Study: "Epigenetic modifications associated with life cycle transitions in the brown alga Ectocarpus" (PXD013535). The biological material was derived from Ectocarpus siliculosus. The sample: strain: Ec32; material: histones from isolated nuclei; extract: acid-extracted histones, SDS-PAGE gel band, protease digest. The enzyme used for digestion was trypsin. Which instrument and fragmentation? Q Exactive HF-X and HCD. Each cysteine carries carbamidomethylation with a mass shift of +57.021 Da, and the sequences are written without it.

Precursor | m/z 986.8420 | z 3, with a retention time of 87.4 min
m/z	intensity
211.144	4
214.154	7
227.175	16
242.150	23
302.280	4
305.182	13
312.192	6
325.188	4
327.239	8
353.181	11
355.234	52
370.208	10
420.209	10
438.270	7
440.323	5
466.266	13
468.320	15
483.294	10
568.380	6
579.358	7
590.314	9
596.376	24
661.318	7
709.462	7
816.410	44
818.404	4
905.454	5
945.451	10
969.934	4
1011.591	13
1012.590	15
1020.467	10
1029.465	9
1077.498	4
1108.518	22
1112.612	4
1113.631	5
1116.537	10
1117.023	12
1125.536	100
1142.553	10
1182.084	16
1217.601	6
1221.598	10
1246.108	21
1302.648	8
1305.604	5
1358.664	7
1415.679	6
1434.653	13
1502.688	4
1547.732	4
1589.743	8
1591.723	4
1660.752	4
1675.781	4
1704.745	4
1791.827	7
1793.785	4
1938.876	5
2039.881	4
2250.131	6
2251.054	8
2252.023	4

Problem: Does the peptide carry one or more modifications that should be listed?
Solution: No modifications to list.

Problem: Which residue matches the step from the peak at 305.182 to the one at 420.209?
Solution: A residue mass of 115.027, that of aspartate (D), matches the observed gap of 115.027.

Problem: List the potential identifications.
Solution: LLQLGAIPLTFSDSSGHIYEPEGIDSAK
Estimated probability: 99%

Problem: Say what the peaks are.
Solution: internal IP (211.14), internal LQ-CO (214.15), b2 (227.18), internal LQ (242.15), y3 (305.18), internal PLT (312.19), a3 (327.24), b3 (355.23), internal QLGA (370.21), y4 (420.21), a4 (440.32), b4 (468.32), a6 (568.38), b6-NH3 (579.36), y6 (590.31), b6 (596.38), internal PLTFSD (661.32), b7 (709.46), y8 (816.41), y9 (945.45), y18++ (969.93), y19++ (1020.47), y10 (1108.52), y21-H2O++ (1116.54), y21-NH3++ (1117.02), y21++ (1125.54), y22++ (1182.08), y23++ (1217.60), y11 (1221.60), y24++ (1246.11), y25++ (1302.65), y12 (1358.66), y13 (1415.68), y15 (1589.74), y17 (1791.83), y18 (1938.88)

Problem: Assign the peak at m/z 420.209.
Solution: The peak at m/z 420.209 is the ion y4, which here means the last 4 residues (DSAK), charge 1+.